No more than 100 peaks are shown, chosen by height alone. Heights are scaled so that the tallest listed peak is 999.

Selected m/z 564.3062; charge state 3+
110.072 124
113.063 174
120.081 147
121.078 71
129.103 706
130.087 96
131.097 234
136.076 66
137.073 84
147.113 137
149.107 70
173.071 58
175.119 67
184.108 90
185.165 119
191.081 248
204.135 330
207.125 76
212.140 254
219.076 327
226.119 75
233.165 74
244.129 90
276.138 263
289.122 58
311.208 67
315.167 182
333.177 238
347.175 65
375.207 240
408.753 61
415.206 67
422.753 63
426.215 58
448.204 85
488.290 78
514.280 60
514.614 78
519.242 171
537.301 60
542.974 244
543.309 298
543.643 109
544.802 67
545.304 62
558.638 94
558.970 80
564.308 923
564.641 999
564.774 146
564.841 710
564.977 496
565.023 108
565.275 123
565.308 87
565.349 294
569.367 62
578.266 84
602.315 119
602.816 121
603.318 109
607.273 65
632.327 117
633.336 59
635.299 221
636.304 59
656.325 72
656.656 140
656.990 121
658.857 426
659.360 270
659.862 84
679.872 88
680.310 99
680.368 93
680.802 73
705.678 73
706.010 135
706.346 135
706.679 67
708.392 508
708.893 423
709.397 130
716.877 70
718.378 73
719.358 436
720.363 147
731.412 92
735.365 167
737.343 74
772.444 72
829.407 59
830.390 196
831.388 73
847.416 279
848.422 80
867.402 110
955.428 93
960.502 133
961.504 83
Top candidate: M(ox)KVIDKIQSLADEGK, probability 0.99
Chemical formula: C72H127N19O25S
Theoretical neutral mass: 1689.8971 Da
Mass error: -0.2 ppm
Matched intensity: 63%
Bonds covered: 14 of 14
Organism: Arabidopsis thaliana
Precursor neutral mass: 1689.897 Da
Assignments: 129.103: y1-H2O, 130.087: y1-NH3, 147.113: y1, 204.135: y2, 212.140: b2-CH4SO, 244.129: internal-DK, 276.138: b2, 311.208: b3-CH4SO, 315.167: y3-H2O, 333.177: y3, 375.207: b3, 415.206: y8-H2O^2, 422.753: b7^2, 448.204: y4, 488.290: b4, 519.242: y5, 542.974: prec-CH4SO^3, 543.309: prec-CH4SO^3 iso1, 543.643: prec-CH4SO^3 iso2, 544.802: y10^2, 545.304: y10^2 iso1, 564.308: prec^3, 564.641: prec^3 iso1, 564.977: prec^3 iso2, 565.308: prec^3 iso3, 602.315: y11^2, 602.816: y11^2 iso1, 603.318: y11^2 iso2, 632.327: y6, 633.336: y6 iso1, 658.857: y12^2, 659.360: y12^2 iso1, 659.862: y12^2 iso2, 679.872: b12^2, 680.368: b12^2 iso1, 708.392: y13^2, 708.893: y13^2 iso1, 709.397: y13^2 iso2, 719.358: y7, 720.363: y7 iso1, 731.412: b6, 772.444: y14^2, 829.407: y8-H2O, 830.390: y8-NH3, 831.388: y8-NH3 iso1, 847.416: y8, 848.422: y8 iso1, 960.502: y9, 961.504: y9 iso1

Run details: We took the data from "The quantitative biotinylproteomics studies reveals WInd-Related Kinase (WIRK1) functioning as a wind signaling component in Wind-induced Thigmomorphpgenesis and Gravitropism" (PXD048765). Origin (species): Arabidopsis thaliana. Conditions of this sample: material: aerial parts; treatment: wind 4 m/s for 5 min; genotype: MKK2-TurboID transgenic. Run on Orbitrap Fusion Lumos.